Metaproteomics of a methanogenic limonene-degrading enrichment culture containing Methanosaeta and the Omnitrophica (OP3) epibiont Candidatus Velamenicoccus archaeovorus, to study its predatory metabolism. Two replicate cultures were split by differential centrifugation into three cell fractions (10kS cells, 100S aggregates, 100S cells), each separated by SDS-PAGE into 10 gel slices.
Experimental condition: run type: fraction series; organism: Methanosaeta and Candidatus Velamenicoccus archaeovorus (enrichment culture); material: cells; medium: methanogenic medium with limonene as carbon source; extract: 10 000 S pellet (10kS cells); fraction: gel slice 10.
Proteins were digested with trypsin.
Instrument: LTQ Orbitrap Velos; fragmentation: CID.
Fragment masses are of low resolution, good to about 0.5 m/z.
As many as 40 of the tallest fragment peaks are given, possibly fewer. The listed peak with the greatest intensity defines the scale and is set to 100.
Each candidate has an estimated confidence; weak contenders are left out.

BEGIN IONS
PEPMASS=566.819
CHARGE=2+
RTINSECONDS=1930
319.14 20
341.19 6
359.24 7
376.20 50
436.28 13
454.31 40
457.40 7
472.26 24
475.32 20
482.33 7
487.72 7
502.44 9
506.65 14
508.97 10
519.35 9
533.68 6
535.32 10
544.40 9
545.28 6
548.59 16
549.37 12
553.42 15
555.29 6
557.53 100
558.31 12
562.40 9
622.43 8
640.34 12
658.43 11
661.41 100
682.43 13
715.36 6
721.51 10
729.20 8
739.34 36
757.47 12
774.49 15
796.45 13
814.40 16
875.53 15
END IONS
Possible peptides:
* ASVTIVSVGSGR - confident, 99%
Formula: C47H85N15O17
Monoisotopic mass: 1131.6248 Da
Explained intensity: 69%
Backbone bonds with an ion: 8 of 11
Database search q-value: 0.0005
Order taken from the database: A1-S2, S10-R12
Ion assignments: 319.14 (y3), 376.20 (y4), 475.32 (y5), 562.40 (y6), 661.41 (y7), 774.49 (y8), 875.53 (y9), 487.72 (y10 2+), 472.26 (b5), 658.43 (b7), 757.47 (b8), 814.40 (b9), 457.40 (y5-H2O), 341.19 (b4-H2O), 454.31 (b5-H2O), 553.42 (b6-H2O), 640.34 (b7-H2O), 796.45 (b9-H2O), 557.53 (precursor-H2O 2+)